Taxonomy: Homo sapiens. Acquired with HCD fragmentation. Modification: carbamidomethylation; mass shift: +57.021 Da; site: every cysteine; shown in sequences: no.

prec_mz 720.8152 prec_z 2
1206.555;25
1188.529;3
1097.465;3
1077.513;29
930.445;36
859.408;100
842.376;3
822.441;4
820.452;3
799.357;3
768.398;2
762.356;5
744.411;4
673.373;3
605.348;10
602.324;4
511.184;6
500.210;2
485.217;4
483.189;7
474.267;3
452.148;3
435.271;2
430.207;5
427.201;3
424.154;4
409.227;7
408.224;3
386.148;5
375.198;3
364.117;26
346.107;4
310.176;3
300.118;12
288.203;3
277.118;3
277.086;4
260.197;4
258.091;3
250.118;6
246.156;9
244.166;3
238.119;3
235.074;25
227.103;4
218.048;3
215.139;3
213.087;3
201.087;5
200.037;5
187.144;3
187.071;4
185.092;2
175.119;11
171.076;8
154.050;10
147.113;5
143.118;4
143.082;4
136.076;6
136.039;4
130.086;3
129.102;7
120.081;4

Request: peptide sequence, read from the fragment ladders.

Precursor (2+) at m/z 720.8152: neutral mass 1439.616 Da.

Reading from the C-terminal end, the y series starts at water plus a proton (19.018):
y1 175.119: +156.101 = R
y2 246.156: +71.037 = A
y3 375.198: +129.042 = E
y4 474.267: +99.069 = V
y5 602.324: +128.057 = Q
y6 762.356: +160.032 = C(+57.02)
y7 859.408: +97.052 = P
y8 930.445: +71.037 = A
y9 1077.513: +147.068 = F
y10 1206.555: +129.042 = E
Intact peptide (MH+) less the final y ion: 234.07 = a gap that may be M(+15.99) + S (this step gives no order)

In the b series, reading runs from the N-terminus and begins at a proton (1.007):
b2 235.074: +234.067 = a gap that may be M(+15.99) + S (this step gives no order)
b3 364.117: +129.043 = E
b4 511.184: +147.067 = F

Sequence with mass gaps: [234.067]EFAPCQVEAR.

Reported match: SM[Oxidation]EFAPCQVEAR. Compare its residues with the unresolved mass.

234.067: SM[Oxidation], 234.067 by calculation
Total: 1439.617 Da calculated, 1439.616 Da from the precursor.

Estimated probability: 99%
Assignments:
  859.408 y7
  930.445 y8
  1077.513 y9
  364.117 b3
  235.074 b2
  1206.555 y10
  300.118 b3-CH4SO
  175.119 y1
  246.156 y2
  171.076 b2-CH4SO
  483.189 a4
  511.184 b4
  762.356 y6
  430.207 y7++
  386.148 int(PCQ)
  201.087 int(EA)
  120.081 imm. F
  346.107 b3-H2O
  602.324 y5
  277.086 int(M[Oxidation]E)
  424.154 int(M[Oxidation]EF)
  485.217 int(PCQV)
  375.198 y3
  842.376 y7-NH3
  277.118 int(EF)
  474.267 y4
  258.091 int(PC)